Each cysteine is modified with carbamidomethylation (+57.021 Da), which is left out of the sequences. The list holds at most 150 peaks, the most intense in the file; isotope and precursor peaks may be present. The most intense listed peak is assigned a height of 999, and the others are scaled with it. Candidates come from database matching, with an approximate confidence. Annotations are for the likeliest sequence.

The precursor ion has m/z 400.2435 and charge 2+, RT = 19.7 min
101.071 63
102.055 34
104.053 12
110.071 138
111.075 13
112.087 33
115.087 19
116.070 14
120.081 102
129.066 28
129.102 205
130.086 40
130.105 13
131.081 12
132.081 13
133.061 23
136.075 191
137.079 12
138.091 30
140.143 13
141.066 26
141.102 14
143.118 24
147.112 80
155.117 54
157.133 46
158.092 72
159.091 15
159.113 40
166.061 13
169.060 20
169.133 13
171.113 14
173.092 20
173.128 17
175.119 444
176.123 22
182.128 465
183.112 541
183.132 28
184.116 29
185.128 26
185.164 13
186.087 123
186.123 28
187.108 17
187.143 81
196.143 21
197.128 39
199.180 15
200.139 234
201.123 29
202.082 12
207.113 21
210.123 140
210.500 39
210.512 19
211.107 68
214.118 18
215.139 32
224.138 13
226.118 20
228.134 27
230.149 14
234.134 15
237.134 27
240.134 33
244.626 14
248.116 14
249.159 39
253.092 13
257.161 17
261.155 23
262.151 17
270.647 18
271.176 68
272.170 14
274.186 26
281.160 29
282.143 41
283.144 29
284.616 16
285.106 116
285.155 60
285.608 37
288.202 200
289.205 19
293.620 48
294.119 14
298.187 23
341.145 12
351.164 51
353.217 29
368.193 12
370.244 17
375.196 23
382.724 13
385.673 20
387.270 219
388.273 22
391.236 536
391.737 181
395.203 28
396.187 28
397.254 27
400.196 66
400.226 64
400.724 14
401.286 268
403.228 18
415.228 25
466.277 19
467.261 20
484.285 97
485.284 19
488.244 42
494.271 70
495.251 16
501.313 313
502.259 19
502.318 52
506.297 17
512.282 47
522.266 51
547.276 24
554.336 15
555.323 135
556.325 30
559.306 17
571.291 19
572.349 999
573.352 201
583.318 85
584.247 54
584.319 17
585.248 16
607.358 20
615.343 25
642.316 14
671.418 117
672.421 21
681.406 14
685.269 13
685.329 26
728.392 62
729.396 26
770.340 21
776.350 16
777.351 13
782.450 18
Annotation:
y1 +R	175.119
y2 +L	288.202
y3 +V	387.270
y4 +N	501.313
y5 +A	572.349
y6 +V	671.418
b2 +QV	228.134
b5 +ANV	512.282
y1-NH3	158.092
y3-NH3	370.244
y4-NH3	484.285
y5-NH3	555.323
b2-H2O	210.123
b2-NH3	211.107
b3-H2O	281.160
b3-NH3	282.143
b4-H2O	395.203
b4-NH3	396.187
b5-H2O	494.271
b5-NH3	495.251
b6-H2O	607.358
a1	101.071
a2	200.139
a3	271.176
parent-H2O^2	391.236
internal VA-CO	143.118
internal VA	171.113
internal AN	186.087
internal NV-CO	186.123
internal NV	214.118
internal VAN	285.155
Imm-R-NH3	112.087
y1 13C	176.123
y2 13C	289.205
y3 13C	388.273
parent-H2O^2 13C	391.737
y4-NH3 13C	485.284
y4 13C	502.318
y5-NH3 13C	556.325
y5 13C	573.352
y6 13C	672.421
Sequence: QVANVLR, 0.99
Modified residues: none
Formula: C34H62N12O10
Theoretical neutral mass: 798.4712 Da
Cleavages seen: 6 of 6
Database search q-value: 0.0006
Neutral mass: 798.472 Da
Residues whose order the peaks leave open: none

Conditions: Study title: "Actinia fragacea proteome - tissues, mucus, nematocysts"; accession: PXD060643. The biological source of the sample is Actinia fragacea. Experimental condition: material: nematocysts; extract: SDT buffer protein extract, trypsin digest. The peptides result from digestion with trypsin. Analysis was carried out on Q Exactive HF.